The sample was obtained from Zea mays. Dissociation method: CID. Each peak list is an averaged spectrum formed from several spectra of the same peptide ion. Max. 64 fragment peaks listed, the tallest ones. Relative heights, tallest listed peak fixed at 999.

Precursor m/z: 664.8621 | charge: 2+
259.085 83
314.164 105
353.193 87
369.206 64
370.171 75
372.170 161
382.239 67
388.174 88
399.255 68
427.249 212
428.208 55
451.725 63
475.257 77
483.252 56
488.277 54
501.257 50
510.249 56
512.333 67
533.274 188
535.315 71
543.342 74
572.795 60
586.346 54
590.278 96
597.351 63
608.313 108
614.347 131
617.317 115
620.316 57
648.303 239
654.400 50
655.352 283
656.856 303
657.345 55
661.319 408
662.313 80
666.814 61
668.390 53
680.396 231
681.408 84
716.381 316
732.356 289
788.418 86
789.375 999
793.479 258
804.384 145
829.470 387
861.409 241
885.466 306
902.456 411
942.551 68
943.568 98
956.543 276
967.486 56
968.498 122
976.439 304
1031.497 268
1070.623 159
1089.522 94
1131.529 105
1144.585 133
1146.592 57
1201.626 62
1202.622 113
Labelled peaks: y4 at 475.257; y5 +D at 590.278; y6 +A at 661.319; y7 +A at 732.356; y8 +G at 789.375; y9 +L at 902.456; y10 +E at 1031.497; y11 +L at 1144.585; y11²⁺ at 572.795; b4 at 427.249; b6 +LG at 597.351; b7 +A at 668.390; a4 at 399.255; y6 13C at 662.313
Peptide call: ALLELGAADVNSR (99%)
Modifications: none
Molecular formula: C56H97N17O20
Calculated mass: 1327.7096 Da
Explained intensity: 33%